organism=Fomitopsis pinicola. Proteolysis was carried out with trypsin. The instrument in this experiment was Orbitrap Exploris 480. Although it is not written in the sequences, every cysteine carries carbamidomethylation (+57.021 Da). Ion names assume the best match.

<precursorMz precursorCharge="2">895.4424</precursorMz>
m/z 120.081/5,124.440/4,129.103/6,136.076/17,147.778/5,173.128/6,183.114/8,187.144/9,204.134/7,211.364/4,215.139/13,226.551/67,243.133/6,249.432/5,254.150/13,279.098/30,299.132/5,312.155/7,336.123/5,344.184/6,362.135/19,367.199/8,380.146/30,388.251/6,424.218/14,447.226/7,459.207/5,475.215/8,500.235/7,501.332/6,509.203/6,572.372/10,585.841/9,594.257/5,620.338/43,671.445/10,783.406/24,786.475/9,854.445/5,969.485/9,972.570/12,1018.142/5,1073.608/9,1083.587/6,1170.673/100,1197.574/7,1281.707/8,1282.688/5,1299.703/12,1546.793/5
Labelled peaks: 204.134 = y2, 367.199 = y3, 424.218 = y4, 620.338 = y6, 783.406 = y7, 969.485 = y8, 1197.574 = y10, 129.103 = y1-H2O, 183.114 = b2-H2O, 254.150 = b3-H2O, 173.128 = a2, 362.135 = TYD-H2O internal, 380.146 = TYD internal, 136.076 = imm. Y
Interpretation: LSAGTYDLWYPVGYGK
Confidence: probable
Alternative assignments: n/a
Modifications: none | Mass error: -1.1 ppm | Backbone bonds with an ion: 7 of 15 | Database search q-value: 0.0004 | Neutral mass: 1788.870 Da